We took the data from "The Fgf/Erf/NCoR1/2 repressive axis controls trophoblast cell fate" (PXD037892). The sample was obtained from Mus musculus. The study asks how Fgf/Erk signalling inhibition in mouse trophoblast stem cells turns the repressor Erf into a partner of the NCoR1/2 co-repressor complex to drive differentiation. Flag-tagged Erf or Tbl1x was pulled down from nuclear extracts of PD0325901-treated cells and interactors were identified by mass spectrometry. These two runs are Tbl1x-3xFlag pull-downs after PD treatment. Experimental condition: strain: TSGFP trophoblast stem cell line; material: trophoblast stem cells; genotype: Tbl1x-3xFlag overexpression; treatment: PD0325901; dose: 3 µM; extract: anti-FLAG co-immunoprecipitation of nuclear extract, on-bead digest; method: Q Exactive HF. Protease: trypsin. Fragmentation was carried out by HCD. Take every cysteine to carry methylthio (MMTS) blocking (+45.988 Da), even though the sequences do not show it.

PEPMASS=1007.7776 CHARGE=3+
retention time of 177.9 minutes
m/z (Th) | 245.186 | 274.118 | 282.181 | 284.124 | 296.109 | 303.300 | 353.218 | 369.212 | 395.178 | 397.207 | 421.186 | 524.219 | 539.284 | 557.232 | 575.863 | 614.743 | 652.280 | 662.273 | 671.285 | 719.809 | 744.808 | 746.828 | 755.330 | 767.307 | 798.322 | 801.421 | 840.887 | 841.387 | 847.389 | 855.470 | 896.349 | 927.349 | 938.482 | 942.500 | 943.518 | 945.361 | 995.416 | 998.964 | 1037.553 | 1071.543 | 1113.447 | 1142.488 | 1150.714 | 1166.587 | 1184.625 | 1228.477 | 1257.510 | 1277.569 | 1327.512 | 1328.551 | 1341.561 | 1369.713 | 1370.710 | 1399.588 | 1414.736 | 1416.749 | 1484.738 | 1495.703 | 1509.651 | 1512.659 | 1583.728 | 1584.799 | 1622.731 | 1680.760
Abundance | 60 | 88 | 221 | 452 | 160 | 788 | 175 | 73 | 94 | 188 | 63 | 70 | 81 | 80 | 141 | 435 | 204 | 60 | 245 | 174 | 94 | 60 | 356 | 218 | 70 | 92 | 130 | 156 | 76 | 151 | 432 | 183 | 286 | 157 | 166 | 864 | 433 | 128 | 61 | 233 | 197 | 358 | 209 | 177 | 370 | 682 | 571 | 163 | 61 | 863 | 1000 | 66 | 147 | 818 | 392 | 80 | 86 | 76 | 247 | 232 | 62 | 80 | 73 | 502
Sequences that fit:
  SEVEHDTM[Oxidation]PADLPAIAADFVEDQEVCK, probability 0.99
Mods: oxidation on M8 | Molecular formula: C127H197N31O48S3 | Monoisotopic mass: 3020.3089 Da | Intensity explained: 72% | Bonds covered: 18 of 26 | From protein: Albumin (Alb, P07724) | Position in protein: 315-341 | Precursor neutral mass: 3020.311 Da | Stretches of unproven order: S1-T7, P9-A10, C26-K27
Labelled peaks: 282.181 is internal LPA; 284.124 is internal PAD; 296.109 is y2; 353.218 is internal PAIA; 395.178 is y3; 397.207 is internal PADL; 524.219 is y4; 539.284 is internal PAIAAD; 557.232 is b10^2+; 614.743 is b11^2+; 652.280 is y5; 662.273 is b12-H2O^2+; 671.285 is b12^2+; 719.809 is b13^2+; 755.330 is b14^2+; 767.307 is y6; 798.322 is b7; 840.887 is y15^2+; 841.387 is y15^2+ isotope; 847.389 is b16^2+; 896.349 is y7; 927.349 is b8-H2O; 945.361 is b8; 995.416 is y8; 1113.447 is b10; 1142.488 is y9; 1228.477 is b11; 1257.510 is y10; 1277.569 is b12-CH4SO; 1328.551 is y11; 1341.561 is b12; 1399.588 is y12; 1509.651 is b14; 1512.659 is y13; 1622.731 is b15; 1680.760 is y15